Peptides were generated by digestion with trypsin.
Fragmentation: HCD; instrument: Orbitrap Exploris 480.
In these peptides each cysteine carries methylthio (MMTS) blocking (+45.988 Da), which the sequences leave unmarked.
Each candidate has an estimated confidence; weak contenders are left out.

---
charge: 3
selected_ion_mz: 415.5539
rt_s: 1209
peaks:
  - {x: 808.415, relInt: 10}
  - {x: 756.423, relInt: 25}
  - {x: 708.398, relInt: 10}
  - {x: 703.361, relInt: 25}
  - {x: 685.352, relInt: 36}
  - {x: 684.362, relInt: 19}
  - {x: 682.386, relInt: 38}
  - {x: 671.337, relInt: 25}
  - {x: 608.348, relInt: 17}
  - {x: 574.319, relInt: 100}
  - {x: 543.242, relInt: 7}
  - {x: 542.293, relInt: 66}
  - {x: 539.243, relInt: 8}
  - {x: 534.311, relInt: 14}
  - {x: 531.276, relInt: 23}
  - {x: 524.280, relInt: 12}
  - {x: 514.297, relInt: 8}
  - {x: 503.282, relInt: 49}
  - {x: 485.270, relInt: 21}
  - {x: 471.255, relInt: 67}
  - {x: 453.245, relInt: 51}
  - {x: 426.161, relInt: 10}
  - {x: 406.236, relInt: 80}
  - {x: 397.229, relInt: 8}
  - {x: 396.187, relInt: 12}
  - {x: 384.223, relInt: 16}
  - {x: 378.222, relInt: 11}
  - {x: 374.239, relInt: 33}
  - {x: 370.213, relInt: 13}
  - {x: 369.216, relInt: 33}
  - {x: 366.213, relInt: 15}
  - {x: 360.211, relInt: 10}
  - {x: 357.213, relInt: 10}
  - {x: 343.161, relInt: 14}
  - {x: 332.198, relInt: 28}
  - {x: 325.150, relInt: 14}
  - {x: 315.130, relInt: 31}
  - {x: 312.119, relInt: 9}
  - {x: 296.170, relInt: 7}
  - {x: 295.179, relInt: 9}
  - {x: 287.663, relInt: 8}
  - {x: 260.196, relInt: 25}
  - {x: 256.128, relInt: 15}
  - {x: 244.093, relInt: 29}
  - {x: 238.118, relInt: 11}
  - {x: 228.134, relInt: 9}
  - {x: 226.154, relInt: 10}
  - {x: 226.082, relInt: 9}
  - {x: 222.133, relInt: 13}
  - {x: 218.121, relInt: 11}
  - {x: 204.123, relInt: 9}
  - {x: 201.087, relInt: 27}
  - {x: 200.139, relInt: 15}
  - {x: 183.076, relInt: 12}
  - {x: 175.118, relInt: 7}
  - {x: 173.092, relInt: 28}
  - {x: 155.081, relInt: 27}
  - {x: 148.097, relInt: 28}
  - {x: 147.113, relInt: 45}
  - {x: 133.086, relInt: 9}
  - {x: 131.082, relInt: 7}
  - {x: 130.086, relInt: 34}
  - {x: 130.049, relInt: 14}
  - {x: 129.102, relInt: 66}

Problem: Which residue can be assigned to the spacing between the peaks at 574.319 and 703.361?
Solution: Between the peaks lies a gap of 129.042, matching glutamate (E), for which the residue mass is 129.043.

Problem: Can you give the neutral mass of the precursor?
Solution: It comes to 1243.640 Da, via (m/z − 1.00728) × 3.

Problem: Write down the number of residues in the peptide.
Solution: Residues: 12.

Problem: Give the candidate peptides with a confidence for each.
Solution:
1. KPGTSAEAENLK [0.99]

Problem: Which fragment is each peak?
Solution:
574.32 → y5
471.26 → b5
129.10 → y1-18
542.29 → b6
453.25 → b5-18
503.28 → y4
147.11 → y1
685.35 → y6-18
130.09 → y1-17
374.24 → y3
315.13 → internal AEN
244.09 → internal EN
173.09 → internal AE-28
201.09 → internal AE
155.08 → internal PG
703.36 → y6
671.34 → b7
260.20 → y2
485.27 → y4-18
384.22 → b4
200.14 → internal NL-28
256.13 → internal PGT
366.21 → b4-18
343.16 → internal PGTS
183.08 → internal AE-18
524.28 → b6-18
238.12 → internal PGT-18
226.15 → b2
357.21 → y3-17
226.08 → internal EN-18
228.13 → internal NL
133.09 → b3-18^2
287.66 → y5^2
514.30 → a6
543.24 → internal PGTSAE

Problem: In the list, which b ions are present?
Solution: b2, b4, b5, b6 and b7.

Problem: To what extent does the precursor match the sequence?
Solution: Since the calculated m/z is 415.5542, the error works out to -0.8 ppm.

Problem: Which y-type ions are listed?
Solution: y1, y2, y3, y4, y5 and y6.

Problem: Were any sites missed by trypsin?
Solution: Count: 0.